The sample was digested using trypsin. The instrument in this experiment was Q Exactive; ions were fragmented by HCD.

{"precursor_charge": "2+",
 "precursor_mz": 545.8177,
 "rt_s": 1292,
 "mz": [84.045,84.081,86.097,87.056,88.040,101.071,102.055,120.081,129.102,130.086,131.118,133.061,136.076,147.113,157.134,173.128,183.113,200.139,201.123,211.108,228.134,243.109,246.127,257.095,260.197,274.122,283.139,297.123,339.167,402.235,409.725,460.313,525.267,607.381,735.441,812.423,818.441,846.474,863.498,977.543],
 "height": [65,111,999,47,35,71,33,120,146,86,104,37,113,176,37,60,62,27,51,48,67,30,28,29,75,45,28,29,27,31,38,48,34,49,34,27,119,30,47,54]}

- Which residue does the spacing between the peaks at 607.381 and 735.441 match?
  The two peaks differ by 128.060; this matches glutamine (Q), residue mass 128.059.

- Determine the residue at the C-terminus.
  K = lysine.

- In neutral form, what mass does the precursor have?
  1089.621 Da = 2 × (m/z − 1.00728).

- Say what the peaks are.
  147.11 y1 +K
260.20 y2 +I
460.31 y4 +SI
607.38 y5 +F
735.44 y6 +Q
863.50 y7 +Q
977.54 y8 +N
228.13 b2 +IN
129.10 y1-18
130.09 y1-17
846.47 y7-17
211.11 b2-17
339.17 b3-17
200.14 a2
173.13 internal-SI-28
183.11 internal-SI-18
201.12 internal-SI
243.11 internal-NQ
84.05 imm(Q-17)
84.08 imm(K-17)
86.10 imm(L/I)
87.06 imm(N)
101.07 imm(Q)
120.08 imm(F)

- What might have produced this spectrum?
  INQQFSIIK
Confidence in the match: very high, 99%
Could also be: -

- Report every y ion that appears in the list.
  y1, y2, y4, y5, y6, y7 and y8.